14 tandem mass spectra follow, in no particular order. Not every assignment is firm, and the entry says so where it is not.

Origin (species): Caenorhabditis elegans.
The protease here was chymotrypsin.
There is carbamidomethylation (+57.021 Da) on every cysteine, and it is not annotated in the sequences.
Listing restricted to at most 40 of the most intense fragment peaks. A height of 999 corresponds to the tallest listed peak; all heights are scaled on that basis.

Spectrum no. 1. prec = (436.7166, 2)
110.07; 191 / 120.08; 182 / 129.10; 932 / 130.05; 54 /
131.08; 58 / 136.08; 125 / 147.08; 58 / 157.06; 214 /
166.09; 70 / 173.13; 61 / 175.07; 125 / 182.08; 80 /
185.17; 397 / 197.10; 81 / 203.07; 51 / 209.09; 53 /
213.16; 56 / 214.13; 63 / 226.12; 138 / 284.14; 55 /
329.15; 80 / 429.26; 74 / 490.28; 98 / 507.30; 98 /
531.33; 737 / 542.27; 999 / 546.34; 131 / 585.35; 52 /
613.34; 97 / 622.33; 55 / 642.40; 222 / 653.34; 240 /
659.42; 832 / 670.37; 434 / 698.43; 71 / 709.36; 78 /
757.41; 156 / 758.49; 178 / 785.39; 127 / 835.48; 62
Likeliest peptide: SDKGRFY
Certainty: 0.99
Could also be: nothing close
Calculated monoisotopic mass: 871.4188 Da | Explained intensity: 31% | Cleavages seen: 5 of 6 | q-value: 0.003 | Source protein: Elongation factor 2 (eef-2, P29691) | Position in protein: 399-405
Peaks accounted for:
182.08	y1
329.15	y2
542.27	y4
670.37	y5
785.39	y6
203.07	b2
653.34	y5-NH3
175.07	a2
120.08	Imm-F
136.08	Imm-Y

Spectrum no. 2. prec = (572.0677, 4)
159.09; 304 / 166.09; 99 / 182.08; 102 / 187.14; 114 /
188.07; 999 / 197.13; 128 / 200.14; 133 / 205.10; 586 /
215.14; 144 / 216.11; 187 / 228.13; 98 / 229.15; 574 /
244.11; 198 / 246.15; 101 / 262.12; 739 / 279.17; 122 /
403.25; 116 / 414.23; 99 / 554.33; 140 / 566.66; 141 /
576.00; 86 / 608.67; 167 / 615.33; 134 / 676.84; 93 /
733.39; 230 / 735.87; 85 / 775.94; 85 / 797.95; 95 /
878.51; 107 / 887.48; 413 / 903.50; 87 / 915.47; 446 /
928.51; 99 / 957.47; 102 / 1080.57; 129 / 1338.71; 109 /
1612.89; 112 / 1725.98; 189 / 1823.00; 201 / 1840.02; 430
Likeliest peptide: KEGVKEKEKVKDVDLNLAGW
Certainty: 0.90
Could also be: nothing close
Calculated monoisotopic mass: 2284.2427 Da | Explained intensity: 41% | Cleavages seen: 8 of 19 | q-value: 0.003 | Source protein: Small-subunit processome (CELE_F27C1.6, P91280) | Position in protein: 519-538
Peaks accounted for:
205.10	y1
262.12	y2
615.33	y11++
414.23	b4
928.51	b8
1612.89	b14
1725.98	b15
576.00	b15+++
1840.02	b16
244.11	y2-H2O
797.95	b14-H2O++
1823.00	b16-NH3
200.14	LN-CO internal
228.13	LN internal
159.09	Imm-W

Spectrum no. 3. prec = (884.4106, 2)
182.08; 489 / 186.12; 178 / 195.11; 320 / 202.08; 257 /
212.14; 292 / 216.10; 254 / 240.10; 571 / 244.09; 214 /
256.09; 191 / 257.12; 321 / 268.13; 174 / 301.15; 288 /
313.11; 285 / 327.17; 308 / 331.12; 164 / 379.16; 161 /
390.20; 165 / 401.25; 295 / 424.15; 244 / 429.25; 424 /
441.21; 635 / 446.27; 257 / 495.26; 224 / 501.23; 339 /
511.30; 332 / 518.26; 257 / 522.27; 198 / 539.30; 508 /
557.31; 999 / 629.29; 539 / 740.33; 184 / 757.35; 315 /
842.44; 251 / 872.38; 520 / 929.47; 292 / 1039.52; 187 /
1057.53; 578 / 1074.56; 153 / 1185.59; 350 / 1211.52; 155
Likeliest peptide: KSNVQPSTSQQQDSAY
Certainty: 0.90
Could also be: nothing close
Calculated monoisotopic mass: 1766.8071 Da | Explained intensity: 48% | Cleavages seen: 7 of 15 | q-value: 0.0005 | Source protein: Guanyl-specific ribonuclease pgl-1 (pgl-1, Q9TZQ3) | Position in protein: 458-473
Peaks accounted for:
182.08	y1
1211.52	y11
429.25	b4
557.31	b5
842.44	b8
929.47	b9
1057.53	b10
1185.59	b11
539.30	b5-H2O
1039.52	b10-H2O
401.25	a4
301.15	SNV internal
313.11	QDS-H2O internal
331.12	QDS internal
501.23	PSTSQ internal
629.29	PSTSQQ internal

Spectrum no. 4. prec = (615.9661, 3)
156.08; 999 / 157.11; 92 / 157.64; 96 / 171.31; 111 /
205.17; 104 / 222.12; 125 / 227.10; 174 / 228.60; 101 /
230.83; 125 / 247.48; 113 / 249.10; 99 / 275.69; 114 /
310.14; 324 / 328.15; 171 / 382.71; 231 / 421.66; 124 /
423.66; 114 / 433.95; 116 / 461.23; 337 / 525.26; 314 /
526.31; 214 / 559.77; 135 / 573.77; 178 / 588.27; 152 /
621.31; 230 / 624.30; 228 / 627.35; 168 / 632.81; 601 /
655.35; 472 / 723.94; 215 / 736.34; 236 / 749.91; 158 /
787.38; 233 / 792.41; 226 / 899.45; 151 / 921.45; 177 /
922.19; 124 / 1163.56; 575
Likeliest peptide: RQIQEHEQNTPETVH
Certainty: 0.99
Could also be: nothing close
Calculated monoisotopic mass: 1844.8765 Da | Explained intensity: 64% | Cleavages seen: 8 of 14 | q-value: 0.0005
Peaks accounted for:
156.08	y1
526.31	b4
655.35	b5
792.41	b6
921.45	b7
461.23	b7++
525.26	b8++
1163.56	b9
632.81	b10++
573.77	b9-NH3++
624.30	b10-NH3++
787.38	b13-H2O++
627.35	a5
227.10	PE internal
310.14	TPE-H2O internal
328.15	TPE internal

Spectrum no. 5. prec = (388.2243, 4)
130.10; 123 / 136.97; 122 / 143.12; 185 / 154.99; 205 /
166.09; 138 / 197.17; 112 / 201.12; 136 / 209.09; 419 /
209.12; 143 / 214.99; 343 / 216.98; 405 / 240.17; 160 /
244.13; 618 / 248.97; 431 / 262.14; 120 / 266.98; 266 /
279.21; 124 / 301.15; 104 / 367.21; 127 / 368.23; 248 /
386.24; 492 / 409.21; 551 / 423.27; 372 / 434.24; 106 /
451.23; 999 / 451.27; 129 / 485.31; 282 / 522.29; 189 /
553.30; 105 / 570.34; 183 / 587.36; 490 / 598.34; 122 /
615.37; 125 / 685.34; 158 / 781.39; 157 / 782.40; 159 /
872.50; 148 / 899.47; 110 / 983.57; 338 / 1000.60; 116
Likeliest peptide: KKQMVKDGLLDKF
Certainty: 0.90
Could also be: nothing close
Calculated monoisotopic mass: 1548.8698 Da | Explained intensity: 16% | Cleavages seen: 4 of 12 | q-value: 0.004 | Source protein: Putative H/ACA ribonucleoprotein complex subunit 4 (dkc-1, O17919) | Position in protein: 377-389
Peaks accounted for:
166.09	y1
409.21	y3
522.29	y4
615.37	b5
240.17	b2-NH3
368.23	b3-NH3
598.34	b5-NH3

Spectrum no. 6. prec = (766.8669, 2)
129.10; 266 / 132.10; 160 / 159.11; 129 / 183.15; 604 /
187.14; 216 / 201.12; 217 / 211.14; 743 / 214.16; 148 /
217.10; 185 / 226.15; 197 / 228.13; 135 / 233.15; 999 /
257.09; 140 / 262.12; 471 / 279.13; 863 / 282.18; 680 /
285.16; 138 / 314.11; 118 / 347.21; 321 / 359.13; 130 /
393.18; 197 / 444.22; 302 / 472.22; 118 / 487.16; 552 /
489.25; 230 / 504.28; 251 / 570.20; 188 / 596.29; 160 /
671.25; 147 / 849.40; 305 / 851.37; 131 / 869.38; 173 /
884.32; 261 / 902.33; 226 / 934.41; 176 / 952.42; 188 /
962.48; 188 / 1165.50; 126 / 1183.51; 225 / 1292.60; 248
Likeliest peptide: PLAPGCGDTTGSSVTL
Certainty: 0.90
Could also be: nothing close
Calculated monoisotopic mass: 1531.7188 Da | Explained intensity: 41% | Cleavages seen: 6 of 15 | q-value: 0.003
Peaks accounted for:
132.10	y1
233.15	y2
211.14	b2
282.18	b3
596.29	b6
869.38	b9
851.37	b9-H2O
952.42	b10-H2O
1183.51	b13-H2O
183.15	a2
487.16	PGCGD internal

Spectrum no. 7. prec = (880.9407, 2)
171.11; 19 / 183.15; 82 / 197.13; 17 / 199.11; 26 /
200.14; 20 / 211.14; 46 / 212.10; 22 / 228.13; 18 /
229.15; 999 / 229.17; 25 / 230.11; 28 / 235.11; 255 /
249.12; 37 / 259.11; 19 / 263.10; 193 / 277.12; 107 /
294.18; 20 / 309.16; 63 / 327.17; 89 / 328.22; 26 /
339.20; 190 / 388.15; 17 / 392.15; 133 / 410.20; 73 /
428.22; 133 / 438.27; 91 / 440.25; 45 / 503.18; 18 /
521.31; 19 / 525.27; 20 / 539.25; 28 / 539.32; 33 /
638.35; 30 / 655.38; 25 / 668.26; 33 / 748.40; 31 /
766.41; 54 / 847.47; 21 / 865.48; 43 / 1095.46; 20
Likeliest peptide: DFEFEPTQTPIQVPI
Certainty: 0.90
Could also be: nothing close
Calculated monoisotopic mass: 1759.8669 Da | Explained intensity: 85% | Cleavages seen: 6 of 14 | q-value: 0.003 | Source protein: Late endosomal/lysosomal adaptor and MAPK and MTOR activator 1 (CELE_Y45G5AL.1, Q8WTM0) | Position in protein: 170-184
Peaks accounted for:
229.15	y2
328.22	y3
263.10	b2
392.15	b3
668.26	b5
1095.46	b9
211.14	y2-H2O
438.27	y4-H2O
235.11	a2
171.11	PT-CO internal
197.13	VP internal
199.11	PT internal
200.14	QV-CO internal
212.10	TQ-H2O internal
228.13	QV internal
230.11	TQ internal
249.12	FE-CO internal
259.11	FE-H2O internal
277.12	FE internal
309.16	PTQ-H2O internal
327.17	PTQ internal
339.20	PIQ internal
428.22	PTQT internal
440.25	QTPI internal
525.27	PTQTP internal
638.35	PTQTPI internal

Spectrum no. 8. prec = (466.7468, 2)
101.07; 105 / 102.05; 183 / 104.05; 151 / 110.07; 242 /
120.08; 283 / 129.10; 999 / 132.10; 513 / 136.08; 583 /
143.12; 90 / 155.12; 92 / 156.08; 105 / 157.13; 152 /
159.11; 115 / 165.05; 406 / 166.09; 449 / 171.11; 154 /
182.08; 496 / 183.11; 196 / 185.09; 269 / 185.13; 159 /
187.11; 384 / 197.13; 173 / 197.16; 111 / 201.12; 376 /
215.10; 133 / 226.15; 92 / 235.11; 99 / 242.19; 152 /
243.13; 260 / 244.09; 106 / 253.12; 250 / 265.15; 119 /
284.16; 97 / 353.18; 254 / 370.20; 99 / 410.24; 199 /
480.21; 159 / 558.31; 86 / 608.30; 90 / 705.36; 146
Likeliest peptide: KIANMNEL
Certainty: 0.70
Could also be: nothing close
Peaks accounted for:
132.10	y1
242.19	b2
558.31	b5
243.13	y2-H2O
410.24	b4-NH3
102.05	Imm-E
104.05	Imm-M

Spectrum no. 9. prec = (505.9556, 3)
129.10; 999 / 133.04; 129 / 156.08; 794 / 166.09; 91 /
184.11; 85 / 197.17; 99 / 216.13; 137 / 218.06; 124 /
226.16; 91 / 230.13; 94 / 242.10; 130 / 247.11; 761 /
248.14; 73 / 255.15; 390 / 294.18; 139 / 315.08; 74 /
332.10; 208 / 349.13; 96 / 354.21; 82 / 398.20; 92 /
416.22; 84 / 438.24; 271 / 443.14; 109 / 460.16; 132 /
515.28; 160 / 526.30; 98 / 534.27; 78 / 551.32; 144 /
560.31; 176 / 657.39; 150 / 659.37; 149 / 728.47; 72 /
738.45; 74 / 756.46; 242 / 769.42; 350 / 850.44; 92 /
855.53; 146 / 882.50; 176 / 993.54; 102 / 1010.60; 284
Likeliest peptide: QFPKEKVVGINEK
Certainty: 0.60
Could also be: nothing close
Peaks accounted for:
560.31	y5
659.37	y6
129.10	y1-H2O
248.14	a2

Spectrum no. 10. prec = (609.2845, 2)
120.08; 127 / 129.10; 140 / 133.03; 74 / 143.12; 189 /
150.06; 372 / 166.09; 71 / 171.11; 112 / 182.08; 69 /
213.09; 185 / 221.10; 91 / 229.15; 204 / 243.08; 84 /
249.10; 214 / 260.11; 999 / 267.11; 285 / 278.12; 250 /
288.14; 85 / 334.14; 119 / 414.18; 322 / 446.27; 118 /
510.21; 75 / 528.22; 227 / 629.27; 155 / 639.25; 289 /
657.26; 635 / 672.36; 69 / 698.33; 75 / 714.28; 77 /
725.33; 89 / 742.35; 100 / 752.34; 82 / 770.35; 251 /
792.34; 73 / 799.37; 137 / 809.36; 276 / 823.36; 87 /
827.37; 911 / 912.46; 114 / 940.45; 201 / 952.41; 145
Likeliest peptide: EHFNEIGIQM
Certainty: 0.99
Could also be: nothing close
Calculated monoisotopic mass: 1216.5547 Da | Explained intensity: 77% | Cleavages seen: 8 of 9 | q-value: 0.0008 | Source protein: NADPH--cytochrome P450 reductase (emb-8, Q09590) | Position in protein: 172-181
Peaks accounted for:
150.06	y1
278.12	y2
267.11	b2
414.18	b3
528.22	b4
657.26	b5
770.35	b6
827.37	b7
940.45	b8
260.11	y2-H2O
249.10	b2-H2O
510.21	b4-H2O
639.25	b5-H2O
752.34	b6-H2O
809.36	b7-H2O
629.27	a5
742.35	a6
799.37	a7
912.46	a8
143.12	IG-CO internal
171.11	IG internal
120.08	Imm-F

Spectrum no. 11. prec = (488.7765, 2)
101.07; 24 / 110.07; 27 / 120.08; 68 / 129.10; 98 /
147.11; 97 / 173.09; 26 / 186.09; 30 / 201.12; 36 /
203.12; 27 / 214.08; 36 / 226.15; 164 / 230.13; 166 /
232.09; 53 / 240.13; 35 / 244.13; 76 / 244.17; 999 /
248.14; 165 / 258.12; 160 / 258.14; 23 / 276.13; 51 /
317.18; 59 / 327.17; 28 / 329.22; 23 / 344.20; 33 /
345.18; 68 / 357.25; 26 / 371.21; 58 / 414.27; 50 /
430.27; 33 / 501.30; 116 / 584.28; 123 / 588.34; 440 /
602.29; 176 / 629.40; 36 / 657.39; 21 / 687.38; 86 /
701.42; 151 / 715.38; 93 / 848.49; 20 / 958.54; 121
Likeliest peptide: QFISSGLPK
Certainty: 0.99
Could also be: nothing close
Calculated monoisotopic mass: 975.5389 Da | Explained intensity: 78% | Cleavages seen: 8 of 8 | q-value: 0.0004 | Source protein: Probable aconitate hydratase, mitochondrial (aco-2, P34455) | Position in protein: 106-114
Peaks accounted for:
147.11	y1
244.17	y2
357.25	y3
414.27	y4
501.30	y5
588.34	y6
701.42	y7
848.49	y8
276.13	b2
129.10	y1-H2O
226.15	y2-H2O
258.12	b2-H2O
371.21	b3-H2O
602.29	b6-H2O
715.38	b7-H2O
101.07	a1
248.14	a2
201.12	IS internal
214.08	SSG-H2O internal
232.09	SSG internal
240.13	SGL-H2O internal
258.14	SGL internal
345.18	ISSG internal
120.08	Imm-F

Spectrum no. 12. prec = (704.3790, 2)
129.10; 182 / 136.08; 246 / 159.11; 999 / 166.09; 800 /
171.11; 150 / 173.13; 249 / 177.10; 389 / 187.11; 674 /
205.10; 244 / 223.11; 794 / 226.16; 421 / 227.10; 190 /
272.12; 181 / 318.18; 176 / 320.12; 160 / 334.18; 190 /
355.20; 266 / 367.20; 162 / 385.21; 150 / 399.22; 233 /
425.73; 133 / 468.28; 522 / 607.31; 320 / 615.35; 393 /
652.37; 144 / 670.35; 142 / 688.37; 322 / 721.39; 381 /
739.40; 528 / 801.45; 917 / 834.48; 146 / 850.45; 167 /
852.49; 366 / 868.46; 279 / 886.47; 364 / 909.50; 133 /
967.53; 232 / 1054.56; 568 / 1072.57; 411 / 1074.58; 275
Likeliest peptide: SVFPKELPSSIGF
Certainty: 0.99
Could also be: nothing close
Calculated monoisotopic mass: 1406.7446 Da | Explained intensity: 65% | Cleavages seen: 7 of 12 | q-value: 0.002 | Source protein: Uncharacterized protein (CELE_W01F3.2, O62390) | Position in protein: 203-215
Peaks accounted for:
166.09	y1
223.11	y2
607.31	y6
1074.58	y10
187.11	b2
334.18	b3
688.37	b6
801.45	b7
1072.57	b10
205.10	y2-H2O
318.18	y3-H2O
670.35	b6-H2O
967.53	b9-H2O
1054.56	b10-H2O
159.11	a2
171.11	IG internal
226.16	PK internal
272.12	PSS internal
355.20	PKE internal
385.21	LPSS internal
468.28	PKEL internal
652.37	PKELPS internal

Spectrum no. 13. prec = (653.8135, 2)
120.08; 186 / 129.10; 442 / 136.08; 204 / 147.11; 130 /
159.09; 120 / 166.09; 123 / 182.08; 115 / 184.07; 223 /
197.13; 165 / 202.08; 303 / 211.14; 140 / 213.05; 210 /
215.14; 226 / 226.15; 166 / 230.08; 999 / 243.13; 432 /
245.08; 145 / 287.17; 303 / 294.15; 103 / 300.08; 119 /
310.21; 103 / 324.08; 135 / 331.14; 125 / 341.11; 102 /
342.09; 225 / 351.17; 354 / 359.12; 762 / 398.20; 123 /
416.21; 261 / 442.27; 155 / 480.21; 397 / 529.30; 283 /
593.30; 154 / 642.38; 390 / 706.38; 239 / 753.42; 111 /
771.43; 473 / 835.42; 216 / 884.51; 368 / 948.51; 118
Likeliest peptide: NDELELIEGM(ox)K
Certainty: 0.99
Could also be: nothing close
Calculated monoisotopic mass: 1305.6122 Da | Explained intensity: 77% | Cleavages seen: 9 of 10 | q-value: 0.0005 | Source protein: Chaperonin homolog Hsp-60, mitochondrial (hsp-60, P50140) | Position in protein: 199-209
Peaks accounted for:
147.11	y1
294.15	y2
351.17	y3
480.21	y4
593.30	y5
706.38	y6
835.42	y7
948.51	y8
230.08	b2
359.12	b3
129.10	y1-H2O
287.17	y3-CH4SO
416.21	y4-CH4SO
529.30	y5-CH4SO
642.38	y6-CH4SO
771.43	y7-CH4SO
884.51	y8-CH4SO
213.05	b2-NH3
341.11	b3-H2O
342.09	b3-NH3
202.08	a2
215.14	EL-CO internal
243.13	EL internal
245.08	DE internal

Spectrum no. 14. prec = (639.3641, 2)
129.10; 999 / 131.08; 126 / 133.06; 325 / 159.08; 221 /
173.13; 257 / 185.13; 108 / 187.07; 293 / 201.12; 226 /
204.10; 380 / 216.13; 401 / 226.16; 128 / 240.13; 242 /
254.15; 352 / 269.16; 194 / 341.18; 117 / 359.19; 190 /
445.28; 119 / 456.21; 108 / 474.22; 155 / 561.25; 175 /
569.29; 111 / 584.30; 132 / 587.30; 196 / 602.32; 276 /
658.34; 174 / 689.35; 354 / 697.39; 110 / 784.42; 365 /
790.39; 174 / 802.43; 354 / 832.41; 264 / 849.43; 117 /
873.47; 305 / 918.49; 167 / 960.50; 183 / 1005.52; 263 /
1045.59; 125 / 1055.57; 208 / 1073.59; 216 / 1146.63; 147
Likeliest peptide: PKDDKSKPIHL
Certainty: 0.90
Could also be: nothing close
Calculated monoisotopic mass: 1276.7139 Da | Explained intensity: 9% | Cleavages seen: 6 of 10 | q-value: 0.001 | Source protein: Large ribosomal subunit protein uL3 (rpl-3, P50880) | Position in protein: 33-43
Peaks accounted for:
269.16	y2
226.16	b2
341.18	b3
456.21	b4
584.30	b5
1146.63	b10